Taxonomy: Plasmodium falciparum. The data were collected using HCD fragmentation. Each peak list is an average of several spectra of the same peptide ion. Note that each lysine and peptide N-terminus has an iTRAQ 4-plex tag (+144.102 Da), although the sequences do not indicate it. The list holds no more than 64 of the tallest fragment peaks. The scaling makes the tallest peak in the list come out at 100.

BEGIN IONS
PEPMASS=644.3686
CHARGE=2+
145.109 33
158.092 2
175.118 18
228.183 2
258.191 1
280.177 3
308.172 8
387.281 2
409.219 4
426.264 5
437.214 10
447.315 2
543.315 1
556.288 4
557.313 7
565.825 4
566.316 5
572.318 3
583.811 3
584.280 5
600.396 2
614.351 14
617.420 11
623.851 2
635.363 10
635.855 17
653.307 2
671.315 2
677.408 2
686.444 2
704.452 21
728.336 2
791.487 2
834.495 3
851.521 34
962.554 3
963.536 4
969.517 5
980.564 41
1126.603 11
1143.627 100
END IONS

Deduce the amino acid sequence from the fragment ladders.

Neutral precursor mass: 1286.723 Da, from m/z 644.3686 at charge 2+.

y series, C-terminal end first, starting from the mass of water plus a proton (19.018):
y1 175.118: +156.100 = R
y2 447.315: +272.197 = K(+144.10)
y4 617.420: +170.105 = possibly A + V, or G + L/I
y5 704.452: +87.032 = S
y6 851.521: +147.069 = F
y7 980.564: +129.043 = E
Beyond the last y ion, up to the whole peptide (MH+): 307.17 = Y with the terminal +144.10

b ladder (N-terminus first), start = proton (1.007):
b1 308.172: +307.165 = Y with the terminal +144.10
b2 437.214: +129.042 = E
b3 584.280: +147.066 = F
b4 671.315: +87.035 = S
b5 728.336: +57.021 = G
From: last b ion; to: whole peptide (MH+ - H2O); difference: 541.38 = an unresolved gap

Across the two ladders, b 728.336 to the complement of y 447.315: 113.09 = L/I

Peptide: YEFSGLKR | calculated mass: 1286.723 Da. Note that the steps do not separate L from I.

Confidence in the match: very high, 99%
Annotated peaks: 145.11 -> tag ion, 158.09 -> y1-NH3, 175.12 -> y1, 280.18 -> a1, 308.17 -> b1, 409.22 -> a2, 426.26 -> y6²⁺, 437.21 -> b2, 447.32 -> y2, 556.29 -> a3, 557.31 -> b7²⁺, 584.28 -> b3, 600.40 -> y4-NH3, 617.42 -> y4, 635.36 -> precursor-H2O²⁺, 635.86 -> precursor-NH3²⁺, 653.31 -> b4-H2O, 671.32 -> b4, 686.44 -> y5-H2O, 704.45 -> y5, 728.34 -> b5, 834.50 -> y6-NH3, 851.52 -> y6, 962.55 -> y7-H2O, 963.54 -> y7-NH3, 980.56 -> y7